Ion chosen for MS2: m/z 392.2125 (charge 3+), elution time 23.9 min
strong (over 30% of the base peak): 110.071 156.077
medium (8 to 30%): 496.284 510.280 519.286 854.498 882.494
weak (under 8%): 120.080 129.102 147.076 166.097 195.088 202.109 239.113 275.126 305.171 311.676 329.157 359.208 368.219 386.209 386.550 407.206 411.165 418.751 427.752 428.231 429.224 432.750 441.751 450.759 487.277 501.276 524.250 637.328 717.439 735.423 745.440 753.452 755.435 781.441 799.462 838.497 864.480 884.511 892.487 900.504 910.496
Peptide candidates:
1) HTNLRLFHH (99%)
PTMs: none
Calculated mass: 1173.6156 Da
Matched intensity: 76%
Cleavages seen: 6 of 8
From protein: Bifunctional purine biosynthesis protein ATIC (ATIC, P31939)
Taxon: Homo sapiens
Precursor neutral mass: 1173.616 Da
Order taken from the database: N3-R5
Interpreted peaks: Imm-H 110.071, Imm-F 120.080, y1 156.077, b2 239.113, y2-H2O 275.126, b5^2+ 311.676, b6-H2O^2+ 359.208, b6^2+ 368.219, precursor-H2O^3+ 386.209, b7-H2O^2+ 432.750, b7^2+ 441.751, b8-H2O^2+ 501.276, b8^2+ 510.280, y8^2+ 519.286, b6 735.423, a7 854.498, b7-H2O 864.480, b7 882.494

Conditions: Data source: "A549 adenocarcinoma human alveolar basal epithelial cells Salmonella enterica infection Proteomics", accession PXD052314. Organisms in this study: Escherichia coli and Homo sapiens. The sample: strain: A549; material: cells. Which protease was used? None; the peptides were measured undigested. The fragmentation method was HCD, and the measurements were made on Orbitrap Exploris 480.